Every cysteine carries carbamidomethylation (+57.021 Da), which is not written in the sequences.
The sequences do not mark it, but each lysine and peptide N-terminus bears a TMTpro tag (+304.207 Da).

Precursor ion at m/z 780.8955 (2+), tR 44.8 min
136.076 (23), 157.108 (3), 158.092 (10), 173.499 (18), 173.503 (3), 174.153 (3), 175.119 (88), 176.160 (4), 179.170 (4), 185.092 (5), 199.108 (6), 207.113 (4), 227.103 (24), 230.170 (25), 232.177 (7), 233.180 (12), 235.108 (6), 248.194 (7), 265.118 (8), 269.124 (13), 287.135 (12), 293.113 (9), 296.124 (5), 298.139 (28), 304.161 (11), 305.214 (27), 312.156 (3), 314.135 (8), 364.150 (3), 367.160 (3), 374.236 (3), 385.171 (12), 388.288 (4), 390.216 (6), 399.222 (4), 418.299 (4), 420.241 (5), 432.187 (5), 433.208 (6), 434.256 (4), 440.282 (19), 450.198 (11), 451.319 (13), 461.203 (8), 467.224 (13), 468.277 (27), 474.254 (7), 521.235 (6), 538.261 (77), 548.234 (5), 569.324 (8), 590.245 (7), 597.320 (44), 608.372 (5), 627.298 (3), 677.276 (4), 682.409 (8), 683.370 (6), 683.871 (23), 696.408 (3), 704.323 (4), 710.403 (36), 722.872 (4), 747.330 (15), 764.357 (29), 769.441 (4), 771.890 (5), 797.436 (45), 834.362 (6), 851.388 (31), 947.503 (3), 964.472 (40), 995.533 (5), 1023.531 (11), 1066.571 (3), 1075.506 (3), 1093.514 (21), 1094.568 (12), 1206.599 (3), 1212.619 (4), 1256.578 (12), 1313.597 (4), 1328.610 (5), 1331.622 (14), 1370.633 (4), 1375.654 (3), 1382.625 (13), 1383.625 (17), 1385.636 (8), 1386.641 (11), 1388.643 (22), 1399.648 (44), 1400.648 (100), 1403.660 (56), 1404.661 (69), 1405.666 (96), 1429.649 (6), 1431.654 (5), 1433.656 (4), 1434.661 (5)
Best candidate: YEISPEAYER (prob. 0.99)
PTMs: only the fixed ones
Molecular formula: C64[13C]7H106N14[15N]2O23
Calculated monoisotopic mass: 1559.7792 Da
Precursor mass error: -1.8 ppm
Matched intensity: 52%
Cleavages seen: 8 of 9
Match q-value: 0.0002
Measured neutral mass: 1559.776 Da
Order not fixed by the main ion series: P5-E6
Peak identities: 136.076 -> imm. Y; 157.108 -> y1-H2O; 158.092 -> y1-NH3; 175.119 -> y1; 185.092 -> SP internal; 199.108 -> PE-CO internal; 207.113 -> AY-CO internal; 227.103 -> PE internal; 235.108 -> AY internal; 265.118 -> YE-CO internal; 287.135 -> y2-NH3; 293.113 -> YE internal; 296.124 -> SPE-H2O internal; 298.139 -> PEA internal; 304.161 -> y2; 305.214 -> cleaved tag; 314.135 -> SPE internal; 364.150 -> EAY internal; 385.171 -> SPEA internal; 440.282 -> a1; 450.198 -> y3-NH3; 461.203 -> PEAY internal; 467.224 -> y3; 468.277 -> b1; 521.235 -> y4-NH3; 538.261 -> y4; 569.324 -> a2; 590.245 -> PEAYE internal; 597.320 -> b2; 682.409 -> a3; 710.403 -> b3; 747.330 -> y6-NH3; 764.357 -> y6; 769.441 -> a4; 771.890 -> precursor-H2O 2+; 797.436 -> b4; 834.362 -> y7-NH3; 851.388 -> y7; 964.472 -> y8; 995.533 -> a6; 1023.531 -> b6; 1066.571 -> a7; 1075.506 -> y9-H2O; 1093.514 -> y9; 1094.568 -> b7

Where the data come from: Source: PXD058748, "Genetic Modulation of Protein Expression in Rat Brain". Species of origin: Rattus norvegicus. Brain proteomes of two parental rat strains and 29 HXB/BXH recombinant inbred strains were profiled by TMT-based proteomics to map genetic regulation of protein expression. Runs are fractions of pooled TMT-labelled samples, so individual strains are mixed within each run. Whole brain lysed in urea, Lys-C and trypsin digestion, 11-plex or 16-plex TMT labelling, offline basic reversed-phase fractionation, acidic LC-MS/MS on Orbitrap Fusion. Sample conditions: material: whole brain. Digest: trypsin. Measured on Orbitrap Fusion (HCD).